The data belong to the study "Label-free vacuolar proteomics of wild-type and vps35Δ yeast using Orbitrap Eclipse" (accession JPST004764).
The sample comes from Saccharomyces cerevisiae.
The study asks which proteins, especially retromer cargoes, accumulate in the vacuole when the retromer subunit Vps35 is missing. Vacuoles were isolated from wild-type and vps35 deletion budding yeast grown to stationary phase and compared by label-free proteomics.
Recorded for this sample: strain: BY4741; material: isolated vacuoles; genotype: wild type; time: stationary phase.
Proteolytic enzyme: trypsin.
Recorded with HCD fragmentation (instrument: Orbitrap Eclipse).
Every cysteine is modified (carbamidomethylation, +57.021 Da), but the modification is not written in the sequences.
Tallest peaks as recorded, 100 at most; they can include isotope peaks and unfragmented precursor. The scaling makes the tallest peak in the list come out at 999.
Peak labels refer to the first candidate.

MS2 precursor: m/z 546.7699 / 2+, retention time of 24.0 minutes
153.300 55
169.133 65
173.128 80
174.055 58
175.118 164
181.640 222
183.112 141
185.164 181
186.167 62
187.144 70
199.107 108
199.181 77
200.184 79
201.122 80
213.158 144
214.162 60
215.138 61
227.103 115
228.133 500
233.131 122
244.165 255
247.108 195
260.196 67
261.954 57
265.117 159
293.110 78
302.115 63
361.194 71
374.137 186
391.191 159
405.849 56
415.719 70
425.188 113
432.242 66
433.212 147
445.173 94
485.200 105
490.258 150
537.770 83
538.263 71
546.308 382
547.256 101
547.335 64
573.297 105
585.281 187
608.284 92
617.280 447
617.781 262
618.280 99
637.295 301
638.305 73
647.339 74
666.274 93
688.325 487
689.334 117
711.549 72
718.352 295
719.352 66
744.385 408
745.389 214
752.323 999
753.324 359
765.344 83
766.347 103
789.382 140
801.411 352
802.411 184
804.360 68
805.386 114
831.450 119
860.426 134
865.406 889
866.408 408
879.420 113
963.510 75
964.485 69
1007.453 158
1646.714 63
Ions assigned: 175.118 [y1 +R]; 391.191 [y3 +TD]; 490.258 [y4 +V]; 637.295 [y5 +M[+15.9949]]; 752.323 [y6 +D]; 865.406 [y7 +L]; 433.212 [y7²⁺]; 228.133 [b3 +GAV]; 573.297 [y5-CH4SO]; 688.325 [y6-CH4SO]; 801.411 [y7-CH4SO]; 537.770 [p-H2O²⁺]; 538.263 [p-NH3²⁺]; 638.305 [y5+i]; 689.334 [y6-CH4SO+i]; 753.324 [y6+i]; 802.411 [y7-CH4SO+i]; 866.408 [y7+i]
Ranking:
  GAVLDM[+15.9949]VTDR: 99%
Modified residues: oxidation on M6; Chemical formula: C44H77N13O17S; Calculated mass: 1091.5281 Da; Mass error: -2.6 ppm; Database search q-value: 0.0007; Source protein: CDP-diacylglycerol--inositol 3-phosphatidyltransferase (PIS1, P06197); Position in protein: 73-82; Taxon: Saccharomyces cerevisiae; Order not fixed by the main ion series: G1-V3, T8-D9